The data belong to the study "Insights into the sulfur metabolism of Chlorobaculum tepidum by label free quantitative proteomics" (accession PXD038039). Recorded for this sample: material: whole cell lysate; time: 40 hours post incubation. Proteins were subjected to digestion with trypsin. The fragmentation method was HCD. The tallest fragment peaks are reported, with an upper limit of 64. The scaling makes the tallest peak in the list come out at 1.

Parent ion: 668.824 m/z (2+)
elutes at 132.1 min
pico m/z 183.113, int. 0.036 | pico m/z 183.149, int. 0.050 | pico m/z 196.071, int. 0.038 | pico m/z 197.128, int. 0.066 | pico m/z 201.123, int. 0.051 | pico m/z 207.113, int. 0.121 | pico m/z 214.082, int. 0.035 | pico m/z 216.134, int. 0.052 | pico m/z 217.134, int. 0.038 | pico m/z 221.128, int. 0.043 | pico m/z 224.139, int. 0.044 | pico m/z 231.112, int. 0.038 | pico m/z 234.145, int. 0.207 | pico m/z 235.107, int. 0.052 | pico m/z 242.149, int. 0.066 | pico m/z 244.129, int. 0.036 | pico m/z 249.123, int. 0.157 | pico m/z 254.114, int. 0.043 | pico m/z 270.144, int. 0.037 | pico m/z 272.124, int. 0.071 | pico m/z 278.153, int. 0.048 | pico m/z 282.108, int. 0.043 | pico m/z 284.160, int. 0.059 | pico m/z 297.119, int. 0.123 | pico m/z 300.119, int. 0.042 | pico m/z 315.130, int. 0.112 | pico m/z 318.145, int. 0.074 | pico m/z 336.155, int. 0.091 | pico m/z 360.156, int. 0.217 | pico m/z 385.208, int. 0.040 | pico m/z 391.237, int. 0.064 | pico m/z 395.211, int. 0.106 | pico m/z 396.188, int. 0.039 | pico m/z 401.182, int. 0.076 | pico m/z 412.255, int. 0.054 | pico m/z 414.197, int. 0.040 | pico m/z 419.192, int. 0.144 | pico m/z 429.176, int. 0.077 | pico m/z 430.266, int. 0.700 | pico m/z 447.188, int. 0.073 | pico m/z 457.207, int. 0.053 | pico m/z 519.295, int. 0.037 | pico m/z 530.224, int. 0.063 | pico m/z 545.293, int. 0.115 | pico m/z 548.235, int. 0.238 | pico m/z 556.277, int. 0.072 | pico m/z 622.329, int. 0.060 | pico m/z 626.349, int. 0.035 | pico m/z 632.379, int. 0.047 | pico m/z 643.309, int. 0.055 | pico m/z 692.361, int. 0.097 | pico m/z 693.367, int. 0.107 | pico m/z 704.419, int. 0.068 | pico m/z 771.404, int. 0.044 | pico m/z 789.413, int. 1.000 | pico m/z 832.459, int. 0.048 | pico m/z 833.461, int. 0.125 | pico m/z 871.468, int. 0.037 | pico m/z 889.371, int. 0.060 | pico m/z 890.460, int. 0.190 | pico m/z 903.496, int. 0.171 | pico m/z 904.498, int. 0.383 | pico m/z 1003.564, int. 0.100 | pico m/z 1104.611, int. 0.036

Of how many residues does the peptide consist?
Peptide length = 12 residues.

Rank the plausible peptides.
(pyro)-QTSFTPFDPVSK, probability 99%

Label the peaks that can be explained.
234.145: y2
430.266: y4
545.293: y5
692.361: y6
789.413: y7
395.211: y7++
890.460: y8
300.119: b3
447.188: b4
548.235: b5
216.134: y2-H2O
412.255: y4-H2O
771.404: y7-H2O
282.108: b3-H2O
429.176: b4-H2O
530.224: b5-H2O
889.371: b8-H2O
272.124: a3
419.192: a4
197.128: internal PV
207.113: internal SF-CO
221.128: internal FT-CO
231.112: internal FT-H2O
235.107: internal SF
249.123: internal FT
284.160: internal PVS
318.145: internal TSF-H2O
336.155: internal TSF
360.156: internal PFD
457.207: internal PFDP
556.277: internal PFDPV
643.309: internal PFDPVS
Likely co-fragmented peptide: GSSTVAEALQLMK, charge 2, m/z 667.85; its peaks: y2 278.153, y3 391.237, y4 519.295, y5 632.379, y7 832.459, y8 903.496